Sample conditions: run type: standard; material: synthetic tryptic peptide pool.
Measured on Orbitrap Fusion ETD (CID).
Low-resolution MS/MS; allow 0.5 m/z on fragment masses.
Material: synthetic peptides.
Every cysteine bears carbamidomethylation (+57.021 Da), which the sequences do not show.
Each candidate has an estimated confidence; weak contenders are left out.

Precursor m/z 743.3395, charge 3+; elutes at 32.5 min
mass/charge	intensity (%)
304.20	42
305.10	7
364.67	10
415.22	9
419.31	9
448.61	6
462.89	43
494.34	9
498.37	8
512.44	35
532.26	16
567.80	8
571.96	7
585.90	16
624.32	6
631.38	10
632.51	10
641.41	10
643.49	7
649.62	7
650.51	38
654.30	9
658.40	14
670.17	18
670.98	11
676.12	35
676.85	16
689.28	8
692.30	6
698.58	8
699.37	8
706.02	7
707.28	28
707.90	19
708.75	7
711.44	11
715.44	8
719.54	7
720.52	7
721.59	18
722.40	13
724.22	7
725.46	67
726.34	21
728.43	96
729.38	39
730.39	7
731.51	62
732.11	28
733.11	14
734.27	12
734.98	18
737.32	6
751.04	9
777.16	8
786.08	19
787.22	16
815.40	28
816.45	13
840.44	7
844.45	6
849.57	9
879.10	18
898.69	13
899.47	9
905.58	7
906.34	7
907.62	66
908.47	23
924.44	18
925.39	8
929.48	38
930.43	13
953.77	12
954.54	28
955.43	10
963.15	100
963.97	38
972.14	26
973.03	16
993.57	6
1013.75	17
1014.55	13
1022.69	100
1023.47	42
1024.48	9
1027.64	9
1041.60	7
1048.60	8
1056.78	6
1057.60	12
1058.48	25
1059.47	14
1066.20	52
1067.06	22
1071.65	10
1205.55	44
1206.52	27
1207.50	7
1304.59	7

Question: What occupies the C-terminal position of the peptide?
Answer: Arginine, R.

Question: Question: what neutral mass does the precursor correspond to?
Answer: That works out to 2226.997 Da: (m/z − 1.00728) × 3.

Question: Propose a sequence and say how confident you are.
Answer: PSTEGGEEHVFENSPVLDER - 0.99

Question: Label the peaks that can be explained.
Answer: 1022.69 y18++, 963.15 b18++, 728.43 y6, 907.62 y16++, 1066.20 y19++, 1205.55 y10, 462.89 b9++, 304.20 y2, 729.38 y6 isotope, 650.51 b12++, 929.48 y8, 512.44 b10++, 707.28 b13++, 815.40 y7, 1206.52 y10 isotope, 972.14 y17++, 1058.48 y9, 786.08 y13++, 924.44 b9, 721.59 y12++, 879.10 y15++, 585.90 b11++, 532.26 y4, 1059.47 y9 isotope, 658.40 b7, 930.43 y8 isotope, 816.45 y7 isotope, 631.38 y5, 364.67 y6++, 641.41 b12-H2O++, 415.22 b4, 1027.64 b19++, 751.04 b14++, 419.31 y3, 925.39 b9 isotope, 905.58 b17++, 1304.59 y11

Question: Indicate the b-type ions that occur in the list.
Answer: b4, b7, b9, b10, b11, b12, b13, b14, b17, b18 and b19.

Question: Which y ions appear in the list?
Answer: y2, y3, y4, y5, y6, y7, y8, y9, y10, y11, y12, y13, y15, y16, y17, y18 and y19.

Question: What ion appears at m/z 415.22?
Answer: That's b4 at m/z 415.22, in other words the first 4 residues (PSTE), charge 1+.